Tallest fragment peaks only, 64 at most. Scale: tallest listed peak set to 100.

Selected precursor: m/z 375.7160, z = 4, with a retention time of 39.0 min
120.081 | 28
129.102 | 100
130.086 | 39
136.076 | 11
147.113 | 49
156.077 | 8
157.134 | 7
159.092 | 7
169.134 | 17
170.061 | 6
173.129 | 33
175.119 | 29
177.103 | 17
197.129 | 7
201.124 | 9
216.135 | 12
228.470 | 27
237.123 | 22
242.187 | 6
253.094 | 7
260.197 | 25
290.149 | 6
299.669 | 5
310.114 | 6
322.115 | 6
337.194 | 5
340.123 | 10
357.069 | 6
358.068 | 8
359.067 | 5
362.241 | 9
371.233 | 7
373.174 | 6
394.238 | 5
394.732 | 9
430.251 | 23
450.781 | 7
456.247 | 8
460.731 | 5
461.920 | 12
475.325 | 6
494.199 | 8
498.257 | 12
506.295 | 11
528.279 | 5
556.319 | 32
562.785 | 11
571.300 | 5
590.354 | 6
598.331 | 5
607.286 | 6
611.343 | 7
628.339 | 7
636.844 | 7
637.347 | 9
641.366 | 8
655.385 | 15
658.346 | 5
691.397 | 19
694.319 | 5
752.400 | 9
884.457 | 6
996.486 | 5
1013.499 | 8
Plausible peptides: {"VKEDQIRELELK": 0.99}
Theoretical neutral mass: 1498.8355 Da | Mass error: -0.4 ppm | Share of listed intensity explained: 33% | Bond coverage: 5 of 11 | Source protein: Macoilin (MACO1, Q8N5G2)
Explained peaks: y1-H2O 129.102; y1-NH3 130.086; y1 147.113; y2-H2O 242.187; y2 260.197; y3-H2O 371.233; internal-KED 373.174; y6(2+) 394.238; y7(2+) 450.781; y8-NH3(2+) 506.295; internal-RELE 528.279; y10(2+) 636.844; y10(2+) 13C 637.347

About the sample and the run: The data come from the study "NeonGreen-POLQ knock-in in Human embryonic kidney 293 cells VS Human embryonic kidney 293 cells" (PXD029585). Origin (species): Homo sapiens. The sample: strain: HEK-293T; material: nuclear extract; extract: mNeonGreen-Trap immunoprecipitation. The protease here was trypsin. Instrument: Orbitrap Exploris 480, HCD.